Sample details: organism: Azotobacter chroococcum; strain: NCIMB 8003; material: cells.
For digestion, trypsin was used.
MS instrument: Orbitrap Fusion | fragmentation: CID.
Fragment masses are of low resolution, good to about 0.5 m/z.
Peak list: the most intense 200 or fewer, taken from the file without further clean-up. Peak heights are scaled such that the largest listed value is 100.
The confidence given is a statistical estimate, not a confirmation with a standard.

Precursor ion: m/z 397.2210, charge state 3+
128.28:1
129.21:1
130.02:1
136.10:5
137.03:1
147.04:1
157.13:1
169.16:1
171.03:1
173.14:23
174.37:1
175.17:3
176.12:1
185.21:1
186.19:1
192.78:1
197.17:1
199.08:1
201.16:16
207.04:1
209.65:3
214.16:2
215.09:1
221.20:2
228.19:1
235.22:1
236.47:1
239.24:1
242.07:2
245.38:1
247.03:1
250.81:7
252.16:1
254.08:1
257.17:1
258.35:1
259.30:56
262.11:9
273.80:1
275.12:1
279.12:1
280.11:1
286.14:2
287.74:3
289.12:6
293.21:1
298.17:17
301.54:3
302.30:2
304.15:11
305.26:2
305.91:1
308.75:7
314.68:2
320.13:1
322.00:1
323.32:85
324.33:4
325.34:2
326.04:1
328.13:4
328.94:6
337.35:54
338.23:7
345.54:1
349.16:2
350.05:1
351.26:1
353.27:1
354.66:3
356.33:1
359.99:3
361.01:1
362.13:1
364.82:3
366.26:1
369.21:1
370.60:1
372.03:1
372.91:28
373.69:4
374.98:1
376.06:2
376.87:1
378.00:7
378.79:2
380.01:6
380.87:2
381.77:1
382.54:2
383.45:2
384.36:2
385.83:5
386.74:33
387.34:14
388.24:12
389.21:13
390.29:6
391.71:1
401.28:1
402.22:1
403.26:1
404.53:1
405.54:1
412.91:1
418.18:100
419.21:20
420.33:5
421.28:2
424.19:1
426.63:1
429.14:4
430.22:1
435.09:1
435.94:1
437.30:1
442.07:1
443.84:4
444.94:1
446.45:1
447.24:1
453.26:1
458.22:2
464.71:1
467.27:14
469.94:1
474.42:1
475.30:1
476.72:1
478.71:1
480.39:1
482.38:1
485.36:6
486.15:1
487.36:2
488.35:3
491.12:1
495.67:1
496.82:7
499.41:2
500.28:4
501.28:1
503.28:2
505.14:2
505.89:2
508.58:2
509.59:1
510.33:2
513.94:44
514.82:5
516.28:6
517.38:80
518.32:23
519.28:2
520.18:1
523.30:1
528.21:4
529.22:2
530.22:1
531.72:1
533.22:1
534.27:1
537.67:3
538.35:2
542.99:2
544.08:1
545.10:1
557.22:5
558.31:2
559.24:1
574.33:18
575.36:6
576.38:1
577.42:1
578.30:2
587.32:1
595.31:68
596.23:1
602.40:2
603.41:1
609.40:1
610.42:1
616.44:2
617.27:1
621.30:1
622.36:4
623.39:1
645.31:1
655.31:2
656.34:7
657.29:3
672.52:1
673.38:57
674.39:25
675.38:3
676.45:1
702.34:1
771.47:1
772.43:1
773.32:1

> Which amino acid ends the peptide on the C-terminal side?
Arginine, R.

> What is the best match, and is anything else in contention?
YGKAPGVVNER (high)

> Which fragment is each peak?
175.17 y1, 259.30 b5++, 304.15 y2, 308.75 y5++, 337.35 y6++ or b7++, 349.16 b3, 386.74 b8++, 418.18 y3, 419.21 y3 M+1, 485.36 y9++, 513.94 y10++, 517.38 y4 or b5, 574.33 b6, 575.36 b6 M+1, 673.38 y6 or b7